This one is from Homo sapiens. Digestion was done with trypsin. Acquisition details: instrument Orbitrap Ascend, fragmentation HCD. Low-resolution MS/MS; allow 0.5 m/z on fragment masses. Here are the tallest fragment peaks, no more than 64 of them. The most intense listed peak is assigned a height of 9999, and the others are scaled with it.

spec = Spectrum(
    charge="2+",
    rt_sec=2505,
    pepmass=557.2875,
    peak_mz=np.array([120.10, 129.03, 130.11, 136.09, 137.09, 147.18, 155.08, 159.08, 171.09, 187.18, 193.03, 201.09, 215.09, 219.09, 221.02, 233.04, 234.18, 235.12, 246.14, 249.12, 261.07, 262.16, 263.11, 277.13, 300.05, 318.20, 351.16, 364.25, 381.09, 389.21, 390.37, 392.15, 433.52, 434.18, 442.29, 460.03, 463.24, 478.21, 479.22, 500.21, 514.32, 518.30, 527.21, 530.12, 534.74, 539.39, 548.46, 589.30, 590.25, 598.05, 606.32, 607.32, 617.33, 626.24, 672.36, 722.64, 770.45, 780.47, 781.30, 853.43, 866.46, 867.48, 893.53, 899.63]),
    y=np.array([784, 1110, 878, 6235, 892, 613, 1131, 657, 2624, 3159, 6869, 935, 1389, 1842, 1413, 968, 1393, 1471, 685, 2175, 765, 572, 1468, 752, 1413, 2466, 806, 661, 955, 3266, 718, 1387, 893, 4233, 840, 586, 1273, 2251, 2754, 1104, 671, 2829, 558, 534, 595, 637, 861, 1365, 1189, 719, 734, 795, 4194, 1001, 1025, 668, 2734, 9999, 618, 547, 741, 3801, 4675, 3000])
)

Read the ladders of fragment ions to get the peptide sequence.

Converting the precursor at m/z 557.2875 (2+) to neutral mass gives 1112.560 Da.

Reading from the C-terminal end, the y series starts at water plus a proton (19.018):
y ion 155.08: +136.06 = unidentified residues
y ion 318.20: +163.12 = Y
y ion 389.21: +71.01 = A
y ion 518.30: +129.09 = E
y ion 617.33: +99.03 = V
y ion 780.47: +163.14 = Y
y ion 893.53: +113.06 = L/I
Between the last y ion and the whole peptide (MH+): 220.04 = perhaps G + Y (order unknown)

From these steps alone: <220.04>LYVEAY<136.06>. Each L may be isoleucine.

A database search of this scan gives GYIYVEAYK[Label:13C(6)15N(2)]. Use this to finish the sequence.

GY weighs 220.085, for the gap of 220.04.
K[Label:13C(6)15N(2)] weighs 136.109, for the gap of 136.06.
Peptide mass: 1112.563 Da (calculated).

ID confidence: confident
Annotated peaks:
155.08  y1 +K[Label:13C(6)15N(2)]
318.20  y2 +Y
389.21  y3 +A
518.30  y4 +E
617.33  y5 +V
780.47  y6 +Y
893.53  y7 +I
221.02  b2 +GY
479.22  b4-H2O
193.03  a2
548.46  precursor-H2O++
136.09  imm(Y)
390.37  y3 isotope
781.30  y6 isotope